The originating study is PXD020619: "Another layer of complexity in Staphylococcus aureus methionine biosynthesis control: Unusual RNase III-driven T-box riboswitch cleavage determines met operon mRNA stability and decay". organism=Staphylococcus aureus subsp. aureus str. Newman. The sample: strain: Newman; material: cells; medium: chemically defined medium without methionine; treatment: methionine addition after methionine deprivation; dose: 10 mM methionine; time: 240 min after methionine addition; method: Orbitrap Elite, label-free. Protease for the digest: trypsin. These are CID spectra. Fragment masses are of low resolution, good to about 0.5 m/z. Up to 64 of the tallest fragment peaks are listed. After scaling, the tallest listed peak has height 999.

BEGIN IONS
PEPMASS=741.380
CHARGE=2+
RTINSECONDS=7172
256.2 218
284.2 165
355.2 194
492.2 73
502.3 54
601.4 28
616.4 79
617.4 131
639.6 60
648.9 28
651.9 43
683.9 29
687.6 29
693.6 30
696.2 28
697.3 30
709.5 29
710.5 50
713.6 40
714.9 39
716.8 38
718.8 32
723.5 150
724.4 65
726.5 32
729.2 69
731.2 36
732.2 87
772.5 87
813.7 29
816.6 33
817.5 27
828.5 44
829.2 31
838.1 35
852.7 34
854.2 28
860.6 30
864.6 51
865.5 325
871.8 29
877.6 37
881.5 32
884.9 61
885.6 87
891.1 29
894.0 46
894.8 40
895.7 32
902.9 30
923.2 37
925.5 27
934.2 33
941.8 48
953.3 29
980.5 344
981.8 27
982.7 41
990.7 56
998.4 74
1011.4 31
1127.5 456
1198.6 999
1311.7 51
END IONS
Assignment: [+57.0215]-ILAFDPYLTDEK
P(correct): 0.85
Other possibilities: none in contention
Modified residues: carbamidomethylation on the N-terminus | Chemical formula: C69H104N14O22 | Theoretical neutral mass: 1480.7450 Da | Bond coverage: 7 of 11 | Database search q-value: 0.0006 | Precursor neutral mass: 1480.745 Da
Peak identities: 256.2 = a2 | 284.2 = b2 | 355.2 = b3 | 492.2 = y4 | 502.3 = b4 | 617.4 = b5 | 732.2 = p-H2O²⁺ | 865.5 = y7 | 877.6 = b7 | 980.5 = y8 | 990.7 = b8 | 1127.5 = y9 | 1198.6 = y10 | 1311.7 = y11